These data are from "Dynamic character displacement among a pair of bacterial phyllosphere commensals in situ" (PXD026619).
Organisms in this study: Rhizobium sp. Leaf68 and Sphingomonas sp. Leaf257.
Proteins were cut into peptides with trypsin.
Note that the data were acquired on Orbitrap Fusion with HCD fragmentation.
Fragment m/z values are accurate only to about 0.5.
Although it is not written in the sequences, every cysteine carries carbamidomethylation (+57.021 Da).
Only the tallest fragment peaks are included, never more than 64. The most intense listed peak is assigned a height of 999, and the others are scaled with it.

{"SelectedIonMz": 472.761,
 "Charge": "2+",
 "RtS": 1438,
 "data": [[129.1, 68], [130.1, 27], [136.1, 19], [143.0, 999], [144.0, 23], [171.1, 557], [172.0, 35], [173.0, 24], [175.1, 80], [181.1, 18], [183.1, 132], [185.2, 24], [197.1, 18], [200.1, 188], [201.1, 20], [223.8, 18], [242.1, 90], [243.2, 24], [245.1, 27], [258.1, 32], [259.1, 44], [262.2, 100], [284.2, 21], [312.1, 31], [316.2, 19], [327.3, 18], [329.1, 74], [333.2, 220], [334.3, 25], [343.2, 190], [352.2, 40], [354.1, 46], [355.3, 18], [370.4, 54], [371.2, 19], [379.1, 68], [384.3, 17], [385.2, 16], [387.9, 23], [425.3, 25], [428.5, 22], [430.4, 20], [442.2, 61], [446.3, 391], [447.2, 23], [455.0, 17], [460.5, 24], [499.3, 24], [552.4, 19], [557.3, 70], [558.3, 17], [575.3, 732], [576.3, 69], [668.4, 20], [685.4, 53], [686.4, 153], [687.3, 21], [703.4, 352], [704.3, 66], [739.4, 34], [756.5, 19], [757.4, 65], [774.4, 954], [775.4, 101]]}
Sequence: AVAQELASR, probability 99%
Modifications: none | Formula: C39H69N13O14 | Theoretical neutral mass: 943.5087 Da | Intensity explained: 78% | Bonds covered: 7 of 8 | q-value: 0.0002
Ion assignments: 143.0 [a2]; 171.1 [b2]; 175.1 [y1]; 242.1 [b3]; 245.1 [y2-17]; 262.2 [y2]; 333.2 [y3]; 343.2 [y6-18^2]; 446.3 [y4]; 447.2 [y4 isotope]; 499.3 [b5]; 557.3 [y5-18]; 575.3 [y5]; 576.3 [y5 isotope]; 685.4 [y6-18]; 686.4 [y6-17]; 687.3 [y6-17 isotope]; 703.4 [y6]; 704.3 [y6 isotope]; 757.4 [y7-17]; 774.4 [y7]; 775.4 [y7 isotope]